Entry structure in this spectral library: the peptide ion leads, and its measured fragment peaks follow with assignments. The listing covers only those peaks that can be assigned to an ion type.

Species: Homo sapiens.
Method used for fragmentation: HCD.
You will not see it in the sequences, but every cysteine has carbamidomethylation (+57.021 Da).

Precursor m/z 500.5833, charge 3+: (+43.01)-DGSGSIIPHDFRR
131.045(210) (a(1)+)
145.061(98) (int. GS)
159.040(338) (b(1)+)
175.119(370) (y(1)+)
216.061(99) (b(2)+)
235.119(92) (int. PH)
239.647(106) (y(3)++)
240.134(240) (int. GSI-H2O)
258.144(133) (int. GSI)
350.146(118) (int. PHD)
365.691(110) (y(5)++)
405.703(168) (y(6)-NH3++)
414.217(999) (y(6)++)
470.759(335) (y(7)++)
478.288(162) (y(3)+)
527.300(192) (y(8)++)
570.817(211) (y(9)++)
593.314(88) (y(4)+)
599.327(435) (y(10)++)
642.841(121) (y(11)++)
653.312(100) (int. PHDFR)
809.415(168) (y(6)-H2O+)
810.400(264) (y(6)-NH3+)
827.427(257) (y(6)+)
P(correct): 99%

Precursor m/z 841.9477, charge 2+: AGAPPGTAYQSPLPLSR
136.076(33) (imm(Y))
175.119(44) (y(1)+)
200.103(24) (b(3)+)
226.119(27) (int. GAP)
297.156(34) (b(4)+)
472.288(65) (y(4)+)
552.279(30) (b(7)+)
682.424(47) (y(6)+)
693.873(65) (y(13)++)
733.394(78) (y(14)-H2O++)
733.895(79) (y(14)-H2O++ isotope)
742.399(999) (y(14)++)
769.460(57) (y(7)+)
897.518(40) (y(8)+)
1060.580(63) (y(9)+)
1131.617(65) (y(10)+)
1289.688(23) (y(12)+)
1386.740(147) (y(13)+)
P(correct): 99%

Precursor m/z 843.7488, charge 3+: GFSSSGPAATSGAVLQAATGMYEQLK
101.071(196) (imm(Q))
120.081(258) (imm(F))
147.113(177) (y(1)+)
177.102(296) (a(2)+)
200.103(129) (int. QA)
205.097(223) (b(2)+)
242.150(512) (int. LQ)
260.197(136) (y(2)+)
274.119(92) (b(3)-H2O+)
292.129(180) (b(3)+)
293.113(85) (int. YE)
313.187(140) (int. LQA)
361.151(115) (b(4)-H2O+)
370.245(106) (y(3)-H2O+)
371.228(105) (y(3)-NH3+)
388.256(201) (y(3)+)
421.171(104) (int. YEQ)
517.298(242) (y(4)+)
611.302(128) (y(11)-H2O++)
680.361(335) (y(5)+)
762.340(154) (b(9)+)
811.401(244) (y(6)+)
868.423(999) (y(7)+)
969.470(858) (y(8)+)
1022.499(97) (y(9)-H2O+)
1040.508(898) (y(9)+)
1060.468(173) (b(13)-H2O+)
1078.478(328) (b(13)+)
1093.536(121) (y(10)-H2O+)
1111.545(782) (y(10)+)
1159.538(210) (b(14)-H2O+)
1177.549(392) (b(14)+)
1222.582(213) (y(11)-NH3+)
1239.605(302) (y(11)+)
1290.632(86) (b(15)+)
1352.686(160) (y(12)+)
P(correct): 99%

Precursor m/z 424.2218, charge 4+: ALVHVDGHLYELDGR
136.076(384) (imm(Y))
157.133(458) (a(2)+)
158.092(103) (y(1)-NH3+)
175.119(179) (y(1)+)
185.128(142) (b(2)+)
209.140(217) (int. VH-CO)
232.140(999) (y(2)+)
237.134(324) (int. VH)
265.118(143) (int. YE-CO)
293.113(148) (int. YE)
310.114(123) (int. DGH)
347.167(413) (y(3)+)
409.182(169) (int. HVDG)
415.218(239) (b(8)++)
460.250(289) (y(4)+)
470.896(129) (y(12)+++)
571.282(127) (y(5)-H2O+)
589.293(366) (y(5)+)
692.372(108) (b(7)+)
752.356(635) (y(6)+)
829.429(120) (b(8)+)
865.439(256) (y(7)+)
1174.548(92) (y(10)+)
P(correct): 99%

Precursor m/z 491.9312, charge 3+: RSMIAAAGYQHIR
110.072(167) (imm(H))
136.076(571) (imm(Y))
143.082(999) (int. AA)
175.120(412) (y(1)+)
191.086(801) (int. SM-CO)
219.081(373) (int. SM)
280.156(135) (b(5)++)
288.204(233) (y(2)+)
358.697(138) (y(5)++)
375.184(298) (b(3)+)
387.208(263) (y(6)++)
422.727(241) (y(7)++)
425.264(545) (y(3)+)
488.269(524) (b(4)+)
531.309(191) (a(5)+)
536.297(433) (y(4)-NH3+)
553.323(585) (y(4)+)
559.304(939) (b(5)+)
602.347(223) (a(6)+)
630.342(964) (b(6)+)
673.389(143) (a(7)+)
701.379(227) (b(7)+)
716.386(297) (y(5)+)
758.400(570) (b(8)+)
773.408(920) (y(6)+)
844.446(461) (y(7)+)
915.485(257) (y(8)+)
P(correct): 99%